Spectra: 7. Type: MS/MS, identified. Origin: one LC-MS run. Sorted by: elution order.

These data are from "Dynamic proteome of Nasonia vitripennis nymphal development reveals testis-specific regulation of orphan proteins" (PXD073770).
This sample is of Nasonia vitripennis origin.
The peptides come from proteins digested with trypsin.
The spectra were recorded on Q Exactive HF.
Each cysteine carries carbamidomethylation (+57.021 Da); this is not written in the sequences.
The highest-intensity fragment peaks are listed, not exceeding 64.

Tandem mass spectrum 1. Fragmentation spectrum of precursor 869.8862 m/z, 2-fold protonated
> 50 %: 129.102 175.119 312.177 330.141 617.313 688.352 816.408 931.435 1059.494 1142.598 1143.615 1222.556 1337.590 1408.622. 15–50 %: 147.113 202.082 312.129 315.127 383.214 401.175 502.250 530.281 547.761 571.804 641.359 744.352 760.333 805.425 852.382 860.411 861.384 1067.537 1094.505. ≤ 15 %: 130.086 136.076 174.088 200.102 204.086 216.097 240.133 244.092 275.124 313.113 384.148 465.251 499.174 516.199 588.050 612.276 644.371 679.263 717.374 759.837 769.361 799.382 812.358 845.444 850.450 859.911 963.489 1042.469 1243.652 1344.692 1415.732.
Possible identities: {"NSQADYQDQASFAHR selected as M+1": 0.99}
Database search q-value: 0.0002
Peak annotations: {"175.119": "y1 +R", "312.177": "y2 +H", "383.214": "y3 +A", "530.281": "y4 +F", "617.313": "y5 +S", "688.352": "y6 +A", "816.408": "y7 +Q", "931.435": "y8 +D", "1059.494": "y9 +Q", "1222.556": "y10 +Y", "1337.590": "y11 +D", "1408.622": "y12 +A", "812.358": "y14++ +SQ", "202.082": "b2 +NS", "330.141": "b3 +Q", "401.175": "b4 +A", "516.199": "b5 +D", "679.263": "b6 +Y", "799.382": "y7-NH3", "1042.469": "y9-NH3", "759.837": "y13-H2O++", "760.333": "y13-NH3++", "312.129": "b3-H2O", "313.113": "b3-NH3", "384.148": "b4-NH3", "499.174": "b5-NH3", "174.088": "a2", "200.102": "internal-QA", "216.097": "internal-SQ", "244.092": "internal-QD", "315.127": "internal-QAD", "136.076": "imm(Y)"}

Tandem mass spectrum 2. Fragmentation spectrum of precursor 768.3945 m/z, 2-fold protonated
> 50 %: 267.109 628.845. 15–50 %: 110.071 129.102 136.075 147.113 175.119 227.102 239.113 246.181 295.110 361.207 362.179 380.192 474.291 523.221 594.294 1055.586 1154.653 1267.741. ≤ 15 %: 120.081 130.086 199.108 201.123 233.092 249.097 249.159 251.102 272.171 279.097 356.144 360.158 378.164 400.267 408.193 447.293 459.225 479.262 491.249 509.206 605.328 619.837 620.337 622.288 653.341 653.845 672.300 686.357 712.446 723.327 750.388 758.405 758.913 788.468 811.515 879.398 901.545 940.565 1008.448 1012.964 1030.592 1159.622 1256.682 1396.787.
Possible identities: {"YDPEELNNIATKK selected as M+1": 0.99}
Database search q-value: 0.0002
From protein: N-sulfoglucosamine sulfohydrolase (100119668, A0A7M7GF08)
Location: 448-460
Peak annotations: {"147.113": "y1 +K", "447.293": "y4 +ATK", "788.468": "y7 +NNI", "901.545": "y8 +L", "1030.592": "y9 +E", "1159.622": "y10 +E", "1256.682": "y11 +P", "628.845": "y11++", "686.357": "y12++ +D", "279.097": "b2 +YD", "129.102": "y1-H2O", "130.086": "y1-NH3", "619.837": "y11-H2O++", "620.337": "y11-NH3++", "251.102": "a2", "356.144": "internal-PEE", "136.075": "imm(Y)"}

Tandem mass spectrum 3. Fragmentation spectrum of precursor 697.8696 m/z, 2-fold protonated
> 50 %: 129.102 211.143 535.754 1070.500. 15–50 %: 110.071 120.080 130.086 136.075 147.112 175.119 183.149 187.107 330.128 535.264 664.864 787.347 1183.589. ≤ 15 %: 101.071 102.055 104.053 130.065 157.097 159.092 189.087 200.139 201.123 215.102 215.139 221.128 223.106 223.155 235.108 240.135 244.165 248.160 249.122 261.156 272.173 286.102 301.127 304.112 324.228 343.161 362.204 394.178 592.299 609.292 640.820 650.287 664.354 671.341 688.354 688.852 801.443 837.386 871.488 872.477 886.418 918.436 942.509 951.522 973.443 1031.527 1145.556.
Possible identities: {"LPLPSVHDTMQR selected as M+1": 0.99}
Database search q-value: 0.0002
From protein: carnitine O-palmitoyltransferase (100121693, A0A7M7TAB8)
Location: 174-185
Peak annotations: {"175.119": "y1 +R", "535.264": "y4 +TMQ", "650.287": "y5 +D", "787.347": "y6 +H", "394.178": "y6++", "886.418": "y7 +V", "973.443": "y8 +S", "1070.500": "y9 +P", "535.754": "y9++", "1183.589": "y10 +L", "592.299": "y10++", "640.820": "y11++ +P", "211.143": "b2 +LP", "324.228": "b3 +L", "942.509": "b9-H2O", "183.149": "a2", "688.354": "precursor-H2O++", "688.852": "precursor-NH3++", "187.107": "internal-SV", "101.071": "imm(Q)", "104.053": "imm(M)", "110.071": "imm(H)"}

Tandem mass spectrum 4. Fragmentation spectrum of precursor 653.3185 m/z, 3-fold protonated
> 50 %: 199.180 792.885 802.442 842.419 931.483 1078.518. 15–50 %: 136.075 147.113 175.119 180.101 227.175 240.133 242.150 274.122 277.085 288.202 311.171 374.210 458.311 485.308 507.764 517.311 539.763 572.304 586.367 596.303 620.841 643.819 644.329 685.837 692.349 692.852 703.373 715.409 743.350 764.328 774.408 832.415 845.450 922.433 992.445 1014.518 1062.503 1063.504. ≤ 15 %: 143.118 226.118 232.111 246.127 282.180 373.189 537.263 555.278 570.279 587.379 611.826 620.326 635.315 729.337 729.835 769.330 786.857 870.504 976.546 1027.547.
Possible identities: {"LCVVDSVYERPEAYTR selected as M+1": 0.90}
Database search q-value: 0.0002
Peak annotations: {"175.119": "y1 +R", "685.837": "y11++", "743.350": "y12++ +D", "792.885": "y13++ +V", "842.419": "y14++ +V", "922.433": "y15++ +C", "274.122": "b2 +LC", "373.189": "b3 +V", "246.127": "a2", "136.075": "imm(Y)"}

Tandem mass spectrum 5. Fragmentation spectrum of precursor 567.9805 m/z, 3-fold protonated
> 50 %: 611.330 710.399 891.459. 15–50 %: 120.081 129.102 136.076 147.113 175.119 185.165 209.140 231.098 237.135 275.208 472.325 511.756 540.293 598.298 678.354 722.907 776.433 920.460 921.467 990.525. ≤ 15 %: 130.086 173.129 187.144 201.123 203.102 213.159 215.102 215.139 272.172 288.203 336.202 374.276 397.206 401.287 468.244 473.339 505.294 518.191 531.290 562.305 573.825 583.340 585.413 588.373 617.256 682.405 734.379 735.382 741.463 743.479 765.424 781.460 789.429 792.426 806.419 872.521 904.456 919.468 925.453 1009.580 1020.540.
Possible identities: {"HVVFGAVVDGMDVVKK selected as M+2": 0.99}
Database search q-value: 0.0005
From protein: Peptidyl-prolyl cis-trans isomerase (100114083, K7IM71)
Location: 126-141
Peak annotations: {"147.113": "y1 +K", "275.208": "y2 +K", "374.276": "y3 +V", "588.373": "y5 +DV", "776.433": "y7 +GM", "891.459": "y8 +D", "990.525": "y9 +V", "237.135": "b2 +HV", "336.202": "b3 +V", "540.293": "b5 +FG", "611.330": "b6 +A", "710.399": "b7 +V", "129.102": "y1-H2O", "130.086": "y1-NH3", "209.140": "a2", "682.405": "a7", "120.081": "imm(F)"}

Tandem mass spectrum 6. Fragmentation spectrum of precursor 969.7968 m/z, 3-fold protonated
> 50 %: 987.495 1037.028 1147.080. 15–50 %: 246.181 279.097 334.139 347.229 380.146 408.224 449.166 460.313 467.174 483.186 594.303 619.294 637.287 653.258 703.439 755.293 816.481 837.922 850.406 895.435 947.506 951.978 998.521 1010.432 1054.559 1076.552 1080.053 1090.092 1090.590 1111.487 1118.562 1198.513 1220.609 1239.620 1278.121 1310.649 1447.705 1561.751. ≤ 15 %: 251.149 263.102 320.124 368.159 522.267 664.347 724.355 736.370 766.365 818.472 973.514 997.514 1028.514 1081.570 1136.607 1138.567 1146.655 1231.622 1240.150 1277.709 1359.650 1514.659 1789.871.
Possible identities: {"STYDFGYVALDLNHAYEEDSGVITVK selected as M+1": 0.99}
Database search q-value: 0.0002
Peak annotations: {"246.181": "y2 +VK", "347.229": "y3 +T", "460.313": "y4 +I", "703.439": "y7 +SGV", "818.472": "y8 +D", "947.506": "y9 +E", "1076.552": "y10 +E", "1239.620": "y11 +Y", "1310.649": "y12 +A", "1447.705": "y13 +H", "724.355": "y13++", "1561.751": "y14 +N", "837.922": "y15++ +L", "1789.871": "y16 +D", "895.435": "y16++", "951.978": "y17++ +L", "987.495": "y18++ +A", "1037.028": "y19++ +V", "1118.562": "y20++ +Y", "1147.080": "y21++ +G", "1220.609": "y22++ +F", "1278.121": "y23++ +D", "1359.650": "y24++ +Y", "467.174": "b4", "1028.514": "y19-NH3++", "1138.567": "y21-NH3++", "334.139": "b3-H2O", "449.166": "b4-H2O", "653.258": "b6-H2O", "263.102": "internal-DF", "279.097": "internal-YD", "320.124": "internal-DFG", "368.159": "internal-FGY", "380.146": "internal-TYD", "483.186": "internal-YDFG"}

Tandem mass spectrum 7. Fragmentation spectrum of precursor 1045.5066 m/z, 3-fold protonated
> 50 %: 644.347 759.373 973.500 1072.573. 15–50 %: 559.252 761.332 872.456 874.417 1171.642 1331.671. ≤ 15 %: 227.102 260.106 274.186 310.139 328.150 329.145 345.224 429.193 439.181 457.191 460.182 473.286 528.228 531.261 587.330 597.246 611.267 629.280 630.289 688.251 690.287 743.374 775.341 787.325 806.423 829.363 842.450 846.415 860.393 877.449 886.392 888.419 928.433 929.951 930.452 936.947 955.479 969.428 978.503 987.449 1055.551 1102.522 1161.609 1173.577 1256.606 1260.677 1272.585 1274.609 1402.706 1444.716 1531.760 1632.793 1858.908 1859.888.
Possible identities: {"MGAEAVMALVEATPETEACVVTLDGNQAVR selected as M+2": 0.99}
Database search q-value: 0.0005
From protein: ATP-dependent 6-phosphofructokinase (100115310, A0A7M7HAR5)
Location: 319-348
Peak annotations: {"274.186": "y2 +VR", "345.224": "y3 +A", "473.286": "y4 +Q", "587.330": "y5 +N", "644.347": "y6 +G", "759.373": "y7 +D", "872.456": "y8 +L", "1072.573": "y10 +VT", "1171.642": "y11 +V", "1331.671": "y12 +C", "1402.706": "y13 +A", "1531.760": "y14 +E", "1632.793": "y15 +T", "1858.908": "y17 +PE", "929.951": "y17++", "260.106": "b3 +MGA", "460.182": "b5 +EA", "559.252": "b6 +V", "690.287": "b7 +M", "761.332": "b8 +A", "874.417": "b9 +L", "1102.522": "b11 +VE", "1173.577": "b12 +A", "1274.609": "b13 +T", "1055.551": "y10-NH3", "955.479": "b10-H2O", "1256.606": "b13-H2O", "531.261": "a6", "846.415": "a9", "227.102": "internal-PE", "310.139": "internal-TPE-H2O", "328.150": "internal-TPE", "329.145": "internal-GAEA", "457.191": "internal-PETE", "528.228": "internal-PETEA", "930.452": "y17++ isotope"}